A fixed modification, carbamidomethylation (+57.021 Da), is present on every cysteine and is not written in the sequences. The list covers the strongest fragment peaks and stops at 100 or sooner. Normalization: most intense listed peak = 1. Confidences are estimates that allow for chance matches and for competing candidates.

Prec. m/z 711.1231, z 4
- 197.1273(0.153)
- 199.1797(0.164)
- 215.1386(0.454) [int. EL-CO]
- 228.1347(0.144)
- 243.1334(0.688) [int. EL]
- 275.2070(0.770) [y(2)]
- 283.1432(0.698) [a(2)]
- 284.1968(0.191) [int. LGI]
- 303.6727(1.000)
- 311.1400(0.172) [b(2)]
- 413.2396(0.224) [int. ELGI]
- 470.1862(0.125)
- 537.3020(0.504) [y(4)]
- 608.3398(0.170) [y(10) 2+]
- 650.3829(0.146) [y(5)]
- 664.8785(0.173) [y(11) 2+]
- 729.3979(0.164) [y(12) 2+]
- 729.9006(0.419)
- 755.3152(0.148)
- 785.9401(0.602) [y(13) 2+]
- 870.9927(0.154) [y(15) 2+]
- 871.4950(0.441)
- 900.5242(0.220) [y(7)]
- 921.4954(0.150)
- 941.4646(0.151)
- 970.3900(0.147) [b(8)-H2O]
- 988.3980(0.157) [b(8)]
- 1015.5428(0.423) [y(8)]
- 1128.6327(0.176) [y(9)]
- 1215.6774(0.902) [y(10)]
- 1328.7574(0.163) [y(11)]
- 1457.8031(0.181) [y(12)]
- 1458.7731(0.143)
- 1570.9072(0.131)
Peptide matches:
#1 FYSANFEELGIIEISLDHLIFN(deam)KK | near certain
Calculated monoisotopic mass: 2840.4636 Da
Precursor mass error: -0.1 ppm
Matched intensity: 70%
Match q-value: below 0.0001
Protein: Galactokinase (galK, P96993)
Species: Streptococcus mutans
Precursor neutral mass: 2840.463 Da
Order not shown by the fragments: F1-Y2, S3-E8, G10-I11, H18-L19, F21-N22

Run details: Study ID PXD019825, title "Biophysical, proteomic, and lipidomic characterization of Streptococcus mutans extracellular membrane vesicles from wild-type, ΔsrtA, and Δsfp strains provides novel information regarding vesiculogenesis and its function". The sample under study is from Streptococcus mutans serotype C. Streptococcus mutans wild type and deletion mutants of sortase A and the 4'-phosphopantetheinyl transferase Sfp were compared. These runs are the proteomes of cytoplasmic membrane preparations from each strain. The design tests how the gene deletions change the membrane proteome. The sample: material: cytoplasmic membrane; medium: Terleckyj defined medium; genotype: wild type. Enzyme: trypsin. Instrument | Q Exactive HF.